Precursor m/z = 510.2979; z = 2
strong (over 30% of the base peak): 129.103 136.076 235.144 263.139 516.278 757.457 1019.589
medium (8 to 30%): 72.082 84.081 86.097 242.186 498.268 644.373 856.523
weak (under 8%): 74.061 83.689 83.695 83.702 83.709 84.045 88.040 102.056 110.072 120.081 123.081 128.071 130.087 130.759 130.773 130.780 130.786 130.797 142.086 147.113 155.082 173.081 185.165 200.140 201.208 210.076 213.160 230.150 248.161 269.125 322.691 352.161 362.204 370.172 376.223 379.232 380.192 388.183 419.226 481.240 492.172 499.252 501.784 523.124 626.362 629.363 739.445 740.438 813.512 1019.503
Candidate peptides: {"YVIKPGNTK": "confident, 99%"}
Mods: none; Chemical formula: C47H78N12O13; Calculated monoisotopic mass: 1018.5811 Da; Intensity explained: 91%; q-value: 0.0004; Organism: Homo sapiens; Order not shown by the fragments: none
Labelled peaks: imm. V at 72.082, imm. T at 74.061, imm. K-NH3 at 84.081, imm. L/I at 86.097, y1-H2O at 129.103, y1-NH3 at 130.087, imm. Y at 136.076, y1 at 147.113, int. PG at 155.082, int. VI-CO at 185.165, int. VI at 213.160, y2-H2O at 230.150, a2 at 235.144, int. IK at 242.186, y2 at 248.161, b2 at 263.139, int. PGN at 269.125, y6++ at 322.691, y3 at 362.204, int. PGNT at 370.172, b3 at 376.223, y7++ at 379.232, y4 at 419.226, y5-H2O at 498.268, y5-NH3 at 499.252, prec-NH3++ at 501.784, y5 at 516.278, y6-H2O at 626.362, y6 at 644.373, y7-H2O at 739.445, y7 at 757.457, y8 at 856.523, prec at 1019.589

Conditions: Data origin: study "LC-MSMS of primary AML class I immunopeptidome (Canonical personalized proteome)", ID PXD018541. The material is from Homo sapiens. Sample details: material: leukemic blasts; clinical group: acute myeloid leukemia; extract: MHC class I peptides. Peptides analyzed as is, no protease digest. Spectra from Q Exactive HF.